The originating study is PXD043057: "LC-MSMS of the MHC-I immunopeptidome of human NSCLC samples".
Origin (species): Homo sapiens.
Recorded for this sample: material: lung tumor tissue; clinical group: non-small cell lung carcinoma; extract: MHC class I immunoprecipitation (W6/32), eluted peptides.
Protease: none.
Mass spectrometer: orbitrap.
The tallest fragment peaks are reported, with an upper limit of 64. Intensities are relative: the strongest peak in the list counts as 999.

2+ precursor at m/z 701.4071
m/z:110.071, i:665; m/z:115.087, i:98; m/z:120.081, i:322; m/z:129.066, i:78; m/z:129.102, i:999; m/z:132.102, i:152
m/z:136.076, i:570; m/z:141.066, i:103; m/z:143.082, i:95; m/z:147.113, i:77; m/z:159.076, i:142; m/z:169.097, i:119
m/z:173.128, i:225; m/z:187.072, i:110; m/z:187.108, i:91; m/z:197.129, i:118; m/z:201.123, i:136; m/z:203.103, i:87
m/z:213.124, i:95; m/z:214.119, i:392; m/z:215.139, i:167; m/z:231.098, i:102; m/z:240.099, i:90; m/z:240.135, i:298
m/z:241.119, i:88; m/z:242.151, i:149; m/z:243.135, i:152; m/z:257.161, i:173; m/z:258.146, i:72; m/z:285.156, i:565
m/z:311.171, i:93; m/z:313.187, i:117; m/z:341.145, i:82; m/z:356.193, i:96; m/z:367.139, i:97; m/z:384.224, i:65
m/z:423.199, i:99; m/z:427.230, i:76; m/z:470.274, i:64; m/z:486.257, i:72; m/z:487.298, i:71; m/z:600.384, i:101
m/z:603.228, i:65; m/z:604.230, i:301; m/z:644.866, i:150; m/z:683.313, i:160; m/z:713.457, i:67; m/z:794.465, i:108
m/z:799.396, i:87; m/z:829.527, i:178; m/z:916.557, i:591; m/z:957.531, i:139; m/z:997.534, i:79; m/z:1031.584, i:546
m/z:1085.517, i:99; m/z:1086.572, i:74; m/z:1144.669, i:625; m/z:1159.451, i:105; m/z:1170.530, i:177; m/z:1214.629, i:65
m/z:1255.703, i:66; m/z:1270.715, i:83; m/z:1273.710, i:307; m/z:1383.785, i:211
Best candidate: KELDSKTIRAQL (confidence 0.99)
Monoisotopic mass: 1400.7987 Da
Bond coverage: 8 of 11
From protein: Double-strand-break repair protein rad21 homolog (RAD21, O60216)
Location: 330-341
Measured neutral mass: 1400.800 Da
Annotated peaks:
m/z:110.071, i:665, id:unassigned; m/z:115.087, i:98, id:unassigned; m/z:120.081, i:322, id:unassigned; m/z:129.066, i:78, id:unassigned; m/z:129.102, i:999, id:unassigned; m/z:132.102, i:152, id:y1
m/z:136.076, i:570, id:unassigned; m/z:141.066, i:103, id:unassigned; m/z:143.082, i:95, id:unassigned; m/z:147.113, i:77, id:unassigned; m/z:159.076, i:142, id:unassigned; m/z:169.097, i:119, id:unassigned
m/z:173.128, i:225, id:unassigned; m/z:187.072, i:110, id:unassigned; m/z:187.108, i:91, id:unassigned; m/z:197.129, i:118, id:unassigned; m/z:201.123, i:136, id:unassigned; m/z:203.103, i:87, id:unassigned
m/z:213.124, i:95, id:unassigned; m/z:214.119, i:392, id:unassigned; m/z:215.139, i:167, id:unassigned; m/z:231.098, i:102, id:unassigned; m/z:240.099, i:90, id:unassigned; m/z:240.135, i:298, id:b2-H2O
m/z:241.119, i:88, id:b2-NH3; m/z:242.151, i:149, id:y2-H2O; m/z:243.135, i:152, id:y2-NH3; m/z:257.161, i:173, id:unassigned; m/z:258.146, i:72, id:b2; m/z:285.156, i:565, id:unassigned
m/z:311.171, i:93, id:unassigned; m/z:313.187, i:117, id:y3-H2O; m/z:341.145, i:82, id:unassigned; m/z:356.193, i:96, id:unassigned; m/z:367.139, i:97, id:unassigned; m/z:384.224, i:65, id:unassigned
m/z:423.199, i:99, id:unassigned; m/z:427.230, i:76, id:unassigned; m/z:470.274, i:64, id:y4-NH3; m/z:486.257, i:72, id:b4; m/z:487.298, i:71, id:y4; m/z:600.384, i:101, id:y5
m/z:603.228, i:65, id:unassigned; m/z:604.230, i:301, id:unassigned; m/z:644.866, i:150, id:unassigned; m/z:683.313, i:160, id:unassigned; m/z:713.457, i:67, id:unassigned; m/z:794.465, i:108, id:unassigned
m/z:799.396, i:87, id:unassigned; m/z:829.527, i:178, id:y7; m/z:916.557, i:591, id:y8; m/z:957.531, i:139, id:unassigned; m/z:997.534, i:79, id:unassigned; m/z:1031.584, i:546, id:y9
m/z:1085.517, i:99, id:unassigned; m/z:1086.572, i:74, id:unassigned; m/z:1144.669, i:625, id:y10; m/z:1159.451, i:105, id:unassigned; m/z:1170.530, i:177, id:unassigned; m/z:1214.629, i:65, id:unassigned
m/z:1255.703, i:66, id:y11-H2O; m/z:1270.715, i:83, id:b11; m/z:1273.710, i:307, id:y11; m/z:1383.785, i:211, id:unassigned